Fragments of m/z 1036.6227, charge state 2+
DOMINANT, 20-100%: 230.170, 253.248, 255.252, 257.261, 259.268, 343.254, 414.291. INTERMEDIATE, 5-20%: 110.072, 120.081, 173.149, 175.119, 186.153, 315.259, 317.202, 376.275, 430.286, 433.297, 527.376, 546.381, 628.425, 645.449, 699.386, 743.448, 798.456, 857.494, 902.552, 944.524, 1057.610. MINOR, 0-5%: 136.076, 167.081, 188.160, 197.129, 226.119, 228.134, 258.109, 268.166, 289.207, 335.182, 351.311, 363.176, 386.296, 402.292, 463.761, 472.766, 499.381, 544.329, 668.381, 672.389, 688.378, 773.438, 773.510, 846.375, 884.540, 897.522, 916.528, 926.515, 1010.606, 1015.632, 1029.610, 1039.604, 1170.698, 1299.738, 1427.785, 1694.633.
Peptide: (+229.16)-IALTDNSIIEQVLGK(+229.16)
Assignment confidence: 99%
PTMs: a TMT 6/10/11-plex tag on the N-terminus and a TMT 6/10/11-plex tag on K15
Mass error: +0.7 ppm
Share of listed intensity explained: 47%
Cleavages seen: 14 of 14
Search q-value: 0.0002
Order taken from the database: none
Ions assigned:
376.275: y1
433.297: y2
546.381: y3
645.449: y4
773.510: y5
902.552: y6
1015.632: y7
773.438: y12++
343.254: b1
414.291: b2
527.376: b3
628.425: b4
743.448: b5
857.494: b6
944.524: b7
1057.610: b8
1170.698: b9
1299.738: b10
1427.785: b11
884.540: y6-H2O
926.515: b7-H2O
1039.604: b8-H2O
315.259: a1
386.296: a2
499.381: a3
916.528: a7
1029.610: a8
230.170: intact tag

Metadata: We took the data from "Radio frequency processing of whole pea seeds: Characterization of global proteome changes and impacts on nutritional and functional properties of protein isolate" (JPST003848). Sample species: Lathyrus oleraceus subsp. oleraceus. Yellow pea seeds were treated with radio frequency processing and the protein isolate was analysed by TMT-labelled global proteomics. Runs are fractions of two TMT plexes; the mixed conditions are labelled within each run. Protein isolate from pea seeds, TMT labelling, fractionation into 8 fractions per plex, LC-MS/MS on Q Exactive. Sample details: material: seed protein isolate. Enzyme used for proteolysis: trypsin. Measured on Q Exactive.